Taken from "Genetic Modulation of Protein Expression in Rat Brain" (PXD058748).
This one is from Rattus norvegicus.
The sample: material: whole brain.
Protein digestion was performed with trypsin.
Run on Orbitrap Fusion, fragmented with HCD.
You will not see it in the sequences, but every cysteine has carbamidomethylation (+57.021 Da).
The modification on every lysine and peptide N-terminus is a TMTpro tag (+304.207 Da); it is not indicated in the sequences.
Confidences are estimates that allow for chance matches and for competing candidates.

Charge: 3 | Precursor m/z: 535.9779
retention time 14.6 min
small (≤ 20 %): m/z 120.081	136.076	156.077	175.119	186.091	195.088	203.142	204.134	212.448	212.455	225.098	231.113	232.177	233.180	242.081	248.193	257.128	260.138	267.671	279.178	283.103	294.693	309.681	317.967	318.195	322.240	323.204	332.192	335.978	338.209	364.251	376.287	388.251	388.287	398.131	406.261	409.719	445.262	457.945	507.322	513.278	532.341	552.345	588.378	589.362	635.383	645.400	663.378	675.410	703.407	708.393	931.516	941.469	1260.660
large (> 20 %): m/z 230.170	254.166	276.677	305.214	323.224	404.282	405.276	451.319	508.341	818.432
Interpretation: VQGNDISHK
Probability correct: 99%
PTMs: only the fixed ones
Error: -0.8 ppm
Explained intensity: 30%
Cleavages seen: 8 of 8
Protein's organism: Rattus norvegicus
Fragment ions:
- 294.693: y_2^2
- 305.214: cleaved tag
- 338.209: y_3^2
- 376.287: a_1
- 404.282: b_1
- 451.319: y_1
- 532.341: b_2
- 588.378: y_2
- 589.362: b_3
- 675.410: y_3
- 703.407: b_4
- 818.432: b_5
- 931.516: b_6